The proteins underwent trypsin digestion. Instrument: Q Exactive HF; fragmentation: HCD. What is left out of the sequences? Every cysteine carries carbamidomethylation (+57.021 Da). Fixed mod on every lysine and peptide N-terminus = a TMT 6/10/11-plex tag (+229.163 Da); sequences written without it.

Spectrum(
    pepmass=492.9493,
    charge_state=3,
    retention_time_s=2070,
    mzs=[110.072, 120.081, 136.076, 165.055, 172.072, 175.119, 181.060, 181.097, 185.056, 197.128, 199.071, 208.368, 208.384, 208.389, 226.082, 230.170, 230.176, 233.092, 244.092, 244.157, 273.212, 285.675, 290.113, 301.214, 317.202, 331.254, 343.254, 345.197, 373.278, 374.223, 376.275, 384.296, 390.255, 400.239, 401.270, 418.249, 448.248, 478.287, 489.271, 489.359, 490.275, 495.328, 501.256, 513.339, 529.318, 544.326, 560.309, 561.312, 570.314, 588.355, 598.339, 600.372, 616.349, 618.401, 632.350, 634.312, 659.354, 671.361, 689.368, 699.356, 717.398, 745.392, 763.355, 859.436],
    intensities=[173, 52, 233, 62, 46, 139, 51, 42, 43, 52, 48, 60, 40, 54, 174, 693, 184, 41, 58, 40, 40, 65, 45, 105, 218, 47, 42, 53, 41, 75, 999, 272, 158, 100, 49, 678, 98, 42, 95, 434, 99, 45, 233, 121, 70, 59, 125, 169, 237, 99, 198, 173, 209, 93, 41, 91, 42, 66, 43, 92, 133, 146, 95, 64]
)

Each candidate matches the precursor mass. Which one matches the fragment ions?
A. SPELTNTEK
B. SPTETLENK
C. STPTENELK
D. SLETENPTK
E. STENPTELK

C: STPTENELK. b and y ions matched: 2 for A, 3 for B, 8 for C, 2 for D and 6 for E.

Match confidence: confident
Peak identities: 376.275: y1, 230.170: intact tag, 418.249: b2, 489.359: y2, 317.202: b1, 616.349: b4, 598.339: b4-H2O, 390.255: a2, 745.392: b5, 717.398: a5, 400.239: b2-H2O, 588.355: a4, 618.401: y3, 859.436: b6